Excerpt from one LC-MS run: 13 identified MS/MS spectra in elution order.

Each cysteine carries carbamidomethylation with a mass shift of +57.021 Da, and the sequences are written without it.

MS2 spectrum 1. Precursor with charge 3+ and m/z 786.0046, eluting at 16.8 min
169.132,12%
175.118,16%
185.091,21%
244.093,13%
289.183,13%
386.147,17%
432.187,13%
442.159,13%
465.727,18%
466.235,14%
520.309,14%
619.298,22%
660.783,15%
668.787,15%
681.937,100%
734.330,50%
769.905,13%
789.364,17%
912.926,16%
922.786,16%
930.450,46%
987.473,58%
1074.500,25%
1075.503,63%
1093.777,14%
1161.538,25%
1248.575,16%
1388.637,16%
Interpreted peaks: {"289.183": "y3", "619.298": "y6", "734.330": "y7", "930.450": "y9", "465.727": "y9(2+)", "987.473": "y10", "1074.500": "y11", "1161.538": "y12", "1248.575": "y13", "442.159": "b7(2+)", "386.147": "b3-NH3", "185.091": "int(PS)", "244.093": "int(DQ)"}
Peptide: CNKYDSDQPSSSGPVDQSDAAK (confidence 90%)
PTMs: only the fixed ones | Formula: C94H146N28O41S | Precursor mass error: -0.1 ppm | Species: Phaeodactylum tricornutum

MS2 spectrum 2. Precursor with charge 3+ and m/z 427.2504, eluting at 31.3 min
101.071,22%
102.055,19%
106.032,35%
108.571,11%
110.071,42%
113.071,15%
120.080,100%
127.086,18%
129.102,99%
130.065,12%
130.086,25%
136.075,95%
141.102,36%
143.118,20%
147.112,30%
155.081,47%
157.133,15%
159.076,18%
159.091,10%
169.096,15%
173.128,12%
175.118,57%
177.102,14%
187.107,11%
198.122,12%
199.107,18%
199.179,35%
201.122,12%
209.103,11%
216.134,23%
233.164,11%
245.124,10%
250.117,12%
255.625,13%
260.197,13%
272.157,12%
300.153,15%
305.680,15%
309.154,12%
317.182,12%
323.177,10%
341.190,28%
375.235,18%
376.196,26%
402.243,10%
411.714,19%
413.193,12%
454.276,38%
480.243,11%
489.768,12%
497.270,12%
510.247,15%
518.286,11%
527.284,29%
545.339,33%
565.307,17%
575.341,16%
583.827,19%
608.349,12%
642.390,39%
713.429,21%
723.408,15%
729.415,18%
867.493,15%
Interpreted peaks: {"147.112": "y1", "260.197": "y2", "575.341": "y5", "729.415": "y7", "341.190": "b3", "454.276": "b4", "608.349": "b6", "129.102": "y1-H2O", "130.086": "y1-NH3", "323.177": "b3-H2O", "102.055": "E immonium"}
Peptide: RPSIPGPSVELK (confidence 90%)
PTMs: none | Formula: C57H98N16O17 | Precursor mass error: -0.2 ppm | Species: Phaeodactylum tricornutum

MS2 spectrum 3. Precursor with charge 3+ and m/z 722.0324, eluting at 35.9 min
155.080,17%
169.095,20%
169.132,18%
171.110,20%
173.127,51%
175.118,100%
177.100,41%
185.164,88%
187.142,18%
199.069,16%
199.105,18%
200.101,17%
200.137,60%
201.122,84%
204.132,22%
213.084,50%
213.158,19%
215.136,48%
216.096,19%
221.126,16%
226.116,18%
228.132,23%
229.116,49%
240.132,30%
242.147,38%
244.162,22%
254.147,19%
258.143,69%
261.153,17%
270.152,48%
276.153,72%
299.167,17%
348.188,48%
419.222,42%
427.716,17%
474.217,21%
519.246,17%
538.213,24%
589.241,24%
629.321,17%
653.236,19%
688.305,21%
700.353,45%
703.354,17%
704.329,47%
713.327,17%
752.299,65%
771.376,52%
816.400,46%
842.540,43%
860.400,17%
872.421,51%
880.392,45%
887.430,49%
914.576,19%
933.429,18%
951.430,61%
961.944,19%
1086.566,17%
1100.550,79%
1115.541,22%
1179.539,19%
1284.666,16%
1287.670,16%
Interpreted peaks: {"276.153": "y2", "538.213": "y4", "653.236": "y5", "752.299": "y6", "880.392": "y7", "951.430": "y8", "1179.539": "y10", "961.944": "y18(2+)", "258.143": "b5(2+)", "629.321": "b6", "700.353": "b7", "771.376": "b8", "872.421": "b9", "1100.550": "b11", "1284.666": "b13", "887.430": "b17(2+)", "474.217": "y4-CH4SO", "589.241": "y5-CH4SO", "688.305": "y6-CH4SO", "933.429": "y8-H2O", "1115.541": "y10-CH4SO", "816.400": "y15-H2O(2+)", "860.400": "y16-NH3(2+)", "427.716": "b9-H2O(2+)"}
Peptide: KLDASNAATLDIAKVDM(ox)DEK (confidence 99%)
PTMs: oxidation on M17 | Formula: C90H154N24O35S | Precursor mass error: +1.1 ppm | Species: Phaeodactylum tricornutum

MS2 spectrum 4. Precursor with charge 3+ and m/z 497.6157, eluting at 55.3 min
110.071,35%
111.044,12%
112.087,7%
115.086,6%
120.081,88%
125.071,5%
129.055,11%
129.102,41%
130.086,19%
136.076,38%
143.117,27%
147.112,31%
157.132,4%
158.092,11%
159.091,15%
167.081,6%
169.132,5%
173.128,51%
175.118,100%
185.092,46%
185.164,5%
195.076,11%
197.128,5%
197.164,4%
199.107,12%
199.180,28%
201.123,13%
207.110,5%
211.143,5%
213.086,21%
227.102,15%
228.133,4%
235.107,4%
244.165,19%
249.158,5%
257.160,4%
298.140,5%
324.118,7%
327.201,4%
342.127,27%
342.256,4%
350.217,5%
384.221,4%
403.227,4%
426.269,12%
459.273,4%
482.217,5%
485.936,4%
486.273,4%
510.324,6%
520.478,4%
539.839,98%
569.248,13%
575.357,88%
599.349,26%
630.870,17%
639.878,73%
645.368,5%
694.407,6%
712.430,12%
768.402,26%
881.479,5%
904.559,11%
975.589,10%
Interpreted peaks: {"175.118": "y1", "403.227": "y3", "599.349": "y5", "712.430": "y6", "539.839": "y9(2+)", "575.357": "y10(2+)", "639.878": "y11(2+)", "459.273": "y12(3+)", "213.086": "b2", "342.127": "b3", "158.092": "y1-NH3", "630.870": "y11-H2O(2+)", "195.076": "b2-H2O", "324.118": "b3-H2O", "486.273": "b9-H2O(2+)", "185.092": "a2", "169.132": "int(PV-CO)", "197.128": "int(PV)", "199.107": "int(PE-CO)", "211.143": "int(PL)", "227.102": "int(PE)", "298.140": "int(PEA)", "112.087": "R-NH3 immonium"}
Peptide: DPEAPLRIPVLDR (confidence 99%)
PTMs: none | Formula: C66H111N19O20 | Precursor mass error: -0.0 ppm | Species: Phaeodactylum tricornutum

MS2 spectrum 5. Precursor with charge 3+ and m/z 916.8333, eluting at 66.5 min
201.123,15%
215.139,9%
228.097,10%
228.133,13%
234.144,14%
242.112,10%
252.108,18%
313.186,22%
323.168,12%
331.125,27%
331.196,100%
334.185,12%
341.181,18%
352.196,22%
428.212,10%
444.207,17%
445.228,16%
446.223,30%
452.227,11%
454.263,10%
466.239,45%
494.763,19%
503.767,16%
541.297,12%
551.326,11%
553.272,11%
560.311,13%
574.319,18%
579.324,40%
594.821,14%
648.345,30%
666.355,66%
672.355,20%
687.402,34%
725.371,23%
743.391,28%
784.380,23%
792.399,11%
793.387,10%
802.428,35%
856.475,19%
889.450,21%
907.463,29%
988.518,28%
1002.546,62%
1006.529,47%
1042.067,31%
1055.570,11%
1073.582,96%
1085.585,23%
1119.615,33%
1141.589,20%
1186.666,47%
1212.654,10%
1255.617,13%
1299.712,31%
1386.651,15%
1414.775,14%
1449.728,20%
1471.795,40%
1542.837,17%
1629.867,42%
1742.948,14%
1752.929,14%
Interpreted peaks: {"234.144": "y2", "331.196": "y3", "446.223": "y4", "574.319": "y5", "687.402": "y6", "802.428": "y7", "1002.546": "y9", "1073.582": "y10", "1186.666": "y11", "1414.775": "y13", "1471.795": "y14", "1542.837": "y15", "1629.867": "y16", "1742.948": "y17", "1042.067": "y21(2+)", "1085.585": "y22(2+)", "215.139": "b2", "352.196": "b3", "466.239": "b4", "579.324": "b5", "666.355": "b6", "907.463": "b9", "1006.529": "b10", "503.767": "b10(2+)", "1119.615": "b11", "560.311": "b11(2+)", "1449.728": "b15", "725.371": "b15(2+)", "313.186": "y3-H2O", "428.212": "y4-H2O", "1055.570": "y10-H2O", "334.185": "b3-H2O", "648.345": "b6-H2O", "889.450": "b9-H2O", "445.228": "b9-H2O(2+)", "988.518": "b10-H2O", "494.763": "b10-H2O(2+)", "594.821": "b12-H2O(2+)", "551.326": "a5", "201.123": "int(LS)", "228.133": "int(NL)", "242.112": "int(SPG)", "252.108": "int(HN)", "331.125": "int(SAGD)", "341.181": "int(KDP)", "452.227": "int(HNLS)", "454.263": "int(LKDP)", "541.297": "int(PGSVIS)"}
Peptide: ITHNLSPGSVISAGDLLASLDLKDPSK (confidence 99%)
PTMs: none | Formula: C120H202N32O41 | Precursor mass error: +2.7 ppm | Species: Phaeodactylum tricornutum

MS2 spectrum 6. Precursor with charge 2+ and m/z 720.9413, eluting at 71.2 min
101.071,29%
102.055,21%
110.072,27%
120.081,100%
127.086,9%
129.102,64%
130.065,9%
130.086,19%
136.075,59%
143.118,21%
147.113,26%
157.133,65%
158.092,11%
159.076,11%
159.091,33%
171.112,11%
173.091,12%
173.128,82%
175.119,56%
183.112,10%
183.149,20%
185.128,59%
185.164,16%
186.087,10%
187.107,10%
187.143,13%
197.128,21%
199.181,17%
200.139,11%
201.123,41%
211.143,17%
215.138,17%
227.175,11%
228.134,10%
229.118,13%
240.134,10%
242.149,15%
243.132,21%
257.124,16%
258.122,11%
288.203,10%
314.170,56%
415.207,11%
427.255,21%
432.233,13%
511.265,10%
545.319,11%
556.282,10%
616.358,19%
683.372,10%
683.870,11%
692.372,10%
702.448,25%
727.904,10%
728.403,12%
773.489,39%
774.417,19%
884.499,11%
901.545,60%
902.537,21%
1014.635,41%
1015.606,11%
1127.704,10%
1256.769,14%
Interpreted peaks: {"175.119": "y1", "288.203": "y2", "702.448": "y6", "773.489": "y7", "901.545": "y8", "1014.635": "y9", "1127.704": "y10", "1256.769": "y11", "185.128": "b2", "314.170": "b3", "427.255": "b4", "158.092": "y1-NH3", "157.133": "a2", "101.071": "Q immonium", "102.055": "E immonium"}
Peptide: AIELLQATTLVLR (confidence 99%)
PTMs: none | Formula: C65H117N17O19 | Precursor mass error: -2.2 ppm | Species: Phaeodactylum tricornutum

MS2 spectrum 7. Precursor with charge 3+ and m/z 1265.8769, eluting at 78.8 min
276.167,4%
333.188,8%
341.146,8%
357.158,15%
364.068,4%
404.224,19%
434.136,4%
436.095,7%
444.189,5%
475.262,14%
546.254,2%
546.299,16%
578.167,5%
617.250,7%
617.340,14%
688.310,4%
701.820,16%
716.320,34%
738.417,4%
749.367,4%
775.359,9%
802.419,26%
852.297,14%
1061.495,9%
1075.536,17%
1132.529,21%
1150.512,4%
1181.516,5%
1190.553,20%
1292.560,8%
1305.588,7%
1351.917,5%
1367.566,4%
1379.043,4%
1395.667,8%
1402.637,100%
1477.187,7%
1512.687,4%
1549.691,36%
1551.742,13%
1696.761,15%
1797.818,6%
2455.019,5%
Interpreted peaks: {"276.167": "y2", "333.188": "y3", "404.224": "y4", "475.262": "y5", "546.299": "y6", "617.340": "y7", "802.419": "y9", "1075.536": "y11", "1190.553": "y12", "1305.588": "y13", "1402.637": "y14", "701.820": "y14(2+)", "1549.691": "y15", "775.359": "y15(2+)", "1696.761": "y16", "1797.818": "y17", "716.320": "b6", "1061.495": "b9", "1132.529": "b10", "1292.560": "b11", "341.146": "int(PDQ)", "434.136": "int(CDAS)", "436.095": "int(CCD)"}
Peptide: VPDQFEPTFACCDASCLTFFPDDCLGQAAAAGTR (confidence 99%)
PTMs: only the fixed ones | Formula: C162H239N43O55S4 | Precursor mass error: -0.5 ppm | Species: Phaeodactylum tricornutum

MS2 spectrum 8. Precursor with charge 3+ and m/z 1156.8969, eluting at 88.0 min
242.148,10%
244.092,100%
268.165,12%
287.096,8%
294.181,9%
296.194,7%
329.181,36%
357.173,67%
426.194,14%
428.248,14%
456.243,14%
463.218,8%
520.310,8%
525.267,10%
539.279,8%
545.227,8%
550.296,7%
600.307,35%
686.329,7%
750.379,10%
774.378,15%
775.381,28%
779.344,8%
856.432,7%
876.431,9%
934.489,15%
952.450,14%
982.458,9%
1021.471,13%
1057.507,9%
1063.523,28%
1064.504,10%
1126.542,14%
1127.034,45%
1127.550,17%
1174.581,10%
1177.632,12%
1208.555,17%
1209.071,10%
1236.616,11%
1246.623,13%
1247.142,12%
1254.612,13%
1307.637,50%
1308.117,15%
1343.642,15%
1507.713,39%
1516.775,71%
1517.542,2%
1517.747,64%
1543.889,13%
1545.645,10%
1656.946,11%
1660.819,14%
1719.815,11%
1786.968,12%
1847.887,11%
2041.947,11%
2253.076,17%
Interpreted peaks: {"550.296": "y4", "750.379": "y6", "934.489": "y8", "1063.523": "y9", "1516.775": "y13", "1847.887": "y16", "2041.947": "y18", "1021.471": "y18(2+)", "1126.542": "y20(2+)", "244.092": "b3", "357.173": "b4", "456.243": "b5", "856.432": "b9", "525.267": "b6-H2O", "329.181": "a4", "428.248": "a5", "242.148": "int(AGL)", "268.165": "int(PIG)"}
Peptide: DAGLVSIEAPTYPIGHESDPNEIEALAEFLDR (confidence 90%)
PTMs: none | Formula: C153H234N38O54 | Precursor mass error: -1.3 ppm | Species: Phaeodactylum tricornutum

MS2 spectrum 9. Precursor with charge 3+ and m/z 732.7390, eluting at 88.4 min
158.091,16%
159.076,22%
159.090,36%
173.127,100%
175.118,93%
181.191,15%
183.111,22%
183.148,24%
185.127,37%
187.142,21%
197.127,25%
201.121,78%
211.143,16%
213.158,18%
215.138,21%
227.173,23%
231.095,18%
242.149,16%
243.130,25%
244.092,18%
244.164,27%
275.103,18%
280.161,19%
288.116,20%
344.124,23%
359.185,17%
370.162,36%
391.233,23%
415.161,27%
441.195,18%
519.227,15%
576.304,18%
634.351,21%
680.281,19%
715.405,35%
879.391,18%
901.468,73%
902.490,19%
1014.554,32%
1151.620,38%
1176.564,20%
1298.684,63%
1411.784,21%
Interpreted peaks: {"175.118": "y1", "715.405": "y7", "901.468": "y9", "1014.554": "y10", "1151.620": "y11", "576.304": "y11(2+)", "1298.684": "y12", "1411.784": "y13", "201.121": "b2", "158.091": "y1-NH3", "183.111": "b2-H2O", "902.490": "b18-H2O(2+)", "173.127": "a2", "159.076": "int(TG)", "185.127": "int(IA)", "187.142": "int(TI-CO)", "197.127": "int(TI-H2O)", "215.138": "int(TI)", "227.173": "int(LL)", "231.095": "int(ET)", "242.149": "int(GLA)", "288.116": "int(TGE)"}
Peptide: VTGETIALLFHLADAVGLAER (confidence 90%)
PTMs: none | Formula: C99H162N26O30 | Precursor mass error: +0.1 ppm | Species: Phaeodactylum tricornutum

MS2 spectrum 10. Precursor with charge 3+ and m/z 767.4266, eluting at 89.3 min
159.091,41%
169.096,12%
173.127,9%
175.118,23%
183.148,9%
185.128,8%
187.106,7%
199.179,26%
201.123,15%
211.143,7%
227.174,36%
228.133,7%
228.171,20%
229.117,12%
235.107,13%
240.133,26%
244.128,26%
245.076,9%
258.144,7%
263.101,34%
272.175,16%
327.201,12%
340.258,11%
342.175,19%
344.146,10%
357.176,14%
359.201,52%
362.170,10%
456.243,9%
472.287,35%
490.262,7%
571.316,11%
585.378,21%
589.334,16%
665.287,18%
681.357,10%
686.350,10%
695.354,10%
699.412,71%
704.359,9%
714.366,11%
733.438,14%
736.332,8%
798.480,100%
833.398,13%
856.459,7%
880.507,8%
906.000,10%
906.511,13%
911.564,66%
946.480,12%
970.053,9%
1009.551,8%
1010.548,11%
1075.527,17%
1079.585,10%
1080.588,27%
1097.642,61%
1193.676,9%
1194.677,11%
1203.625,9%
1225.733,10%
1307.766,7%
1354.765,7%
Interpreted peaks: {"175.118": "y1", "359.201": "y3", "472.287": "y4", "585.378": "y5", "699.412": "y6", "798.480": "y7", "911.564": "y8", "1097.642": "y9", "1225.733": "y10", "1354.765": "y11", "856.459": "y14(2+)", "906.000": "y15(2+)", "970.053": "y16(2+)", "263.101": "b2", "362.170": "b3", "490.262": "b4", "589.334": "b5", "704.359": "b6", "833.398": "b7", "946.480": "b8", "1075.527": "b9", "1203.625": "b10", "695.354": "b11(2+)", "342.175": "y3-NH3", "228.133": "y4-NH3(2+)", "571.316": "b5-H2O", "686.350": "b6-H2O", "235.107": "a2", "183.148": "int(LP-CO)", "199.179": "int(LL-CO)", "211.143": "int(LP)", "227.174": "int(LL)", "228.171": "int(VK)", "240.133": "int(EK-H2O)", "245.076": "int(DE)", "258.144": "int(EK)", "327.201": "int(IVN)", "344.146": "int(VDE)", "159.091": "W immonium"}
Peptide: FDVKVDEIEKWIVNLLPSR (confidence 99%)
PTMs: none | Formula: C107H170N26O30 | Precursor mass error: +0.2 ppm | Species: Phaeodactylum tricornutum

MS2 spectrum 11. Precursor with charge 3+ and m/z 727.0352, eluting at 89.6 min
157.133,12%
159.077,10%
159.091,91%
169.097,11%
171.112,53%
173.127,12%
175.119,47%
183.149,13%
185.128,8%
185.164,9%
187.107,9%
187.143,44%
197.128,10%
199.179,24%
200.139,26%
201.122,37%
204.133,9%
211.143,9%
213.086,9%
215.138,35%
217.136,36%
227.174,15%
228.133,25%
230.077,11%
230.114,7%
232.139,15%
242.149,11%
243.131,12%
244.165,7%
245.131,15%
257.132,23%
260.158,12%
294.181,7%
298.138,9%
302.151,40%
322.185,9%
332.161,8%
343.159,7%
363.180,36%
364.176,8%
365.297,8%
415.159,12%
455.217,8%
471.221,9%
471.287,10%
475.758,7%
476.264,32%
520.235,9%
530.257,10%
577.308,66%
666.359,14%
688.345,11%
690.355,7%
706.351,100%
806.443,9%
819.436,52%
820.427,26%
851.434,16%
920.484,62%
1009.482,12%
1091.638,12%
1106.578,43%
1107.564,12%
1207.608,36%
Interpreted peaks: {"175.119": "y1", "232.139": "y2", "363.180": "y3", "476.264": "y4", "577.308": "y5", "706.351": "y6", "819.436": "y7", "920.484": "y8", "1207.608": "y10", "171.112": "b2", "302.151": "b3", "688.345": "y6-H2O", "187.143": "int(IT-CO)", "197.128": "int(IT-H2O)", "200.139": "int(NI-CO)", "215.138": "int(IT)", "217.136": "int(MI-CO)", "228.133": "int(NI)", "230.077": "int(ND)", "243.131": "int(IE)", "245.131": "int(MI)", "343.159": "int(DNI)", "530.257": "int(WTIE)", "159.091": "W immonium"}
Peptide: AVMITNDNITWTIETLMGR (confidence 99%)
PTMs: none | Formula: C94H155N25O30S2 | Precursor mass error: +1.1 ppm | Species: Phaeodactylum tricornutum

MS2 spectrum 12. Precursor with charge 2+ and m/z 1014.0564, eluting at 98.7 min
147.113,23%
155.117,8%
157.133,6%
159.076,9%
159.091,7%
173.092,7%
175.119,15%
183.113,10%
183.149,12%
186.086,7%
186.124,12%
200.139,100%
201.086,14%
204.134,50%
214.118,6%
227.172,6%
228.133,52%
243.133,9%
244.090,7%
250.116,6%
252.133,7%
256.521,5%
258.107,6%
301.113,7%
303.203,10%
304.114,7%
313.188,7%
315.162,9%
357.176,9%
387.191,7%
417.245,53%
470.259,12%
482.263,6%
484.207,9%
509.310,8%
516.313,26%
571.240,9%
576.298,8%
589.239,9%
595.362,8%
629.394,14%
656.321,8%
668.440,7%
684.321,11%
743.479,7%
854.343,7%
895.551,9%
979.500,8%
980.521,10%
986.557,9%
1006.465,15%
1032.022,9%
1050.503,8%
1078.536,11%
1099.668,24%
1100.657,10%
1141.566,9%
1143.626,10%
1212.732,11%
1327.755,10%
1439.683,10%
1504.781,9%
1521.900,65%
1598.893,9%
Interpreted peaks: {"147.113": "y1", "204.134": "y2", "303.203": "y3", "417.245": "y4", "516.313": "y5", "629.394": "y6", "228.133": "b2", "315.162": "b3", "186.124": "y2-H2O", "571.240": "b6-NH3", "684.321": "b7-NH3", "200.139": "a2", "304.114": "int(SDT)", "313.188": "int(VNV)", "357.176": "int(LNE)", "470.259": "int(ILNE)"}
Peptide: NISDTGLDILNELLVNVGK (confidence 90%)
PTMs: none | Formula: C88H151N23O31 | Precursor mass error: +1.8 ppm | Species: Phaeodactylum tricornutum

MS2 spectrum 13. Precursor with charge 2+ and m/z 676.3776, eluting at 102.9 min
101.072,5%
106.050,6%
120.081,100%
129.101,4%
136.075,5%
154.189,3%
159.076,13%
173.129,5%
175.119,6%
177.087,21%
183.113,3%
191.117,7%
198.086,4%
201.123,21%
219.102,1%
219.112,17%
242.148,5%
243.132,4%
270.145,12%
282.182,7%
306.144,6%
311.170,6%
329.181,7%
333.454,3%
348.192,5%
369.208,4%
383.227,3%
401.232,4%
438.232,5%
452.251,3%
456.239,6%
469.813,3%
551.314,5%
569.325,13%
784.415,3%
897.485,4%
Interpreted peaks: {"106.050": "y1", "177.087": "y2", "201.123": "b2", "401.232": "b4", "159.076": "y2-H2O", "306.144": "y3-H2O", "183.113": "b2-H2O", "282.182": "b3-H2O", "383.227": "b4-H2O", "569.325": "b6-H2O", "173.129": "a2", "191.117": "int(FA-CO)", "219.112": "int(FA)", "242.148": "int(IQ)", "311.170": "int(IQS-H2O)", "329.181": "int(IQS)", "348.192": "int(SLF)", "101.072": "Q immonium", "120.081": "F immonium"}
Peptide: LSVTSVIQSLFAS (confidence 90%)
PTMs: none | Formula: C61H102N14O20 | Precursor mass error: +0.9 ppm | Species: Phaeodactylum tricornutum

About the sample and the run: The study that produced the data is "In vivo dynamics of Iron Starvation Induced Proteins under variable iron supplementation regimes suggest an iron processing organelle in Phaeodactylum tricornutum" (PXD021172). In terms of species, the sample is from Phaeodactylum tricornutum. Experimental condition: material: cells. Enzyme used for proteolysis: trypsin. Instrument = Q Exactive Plus.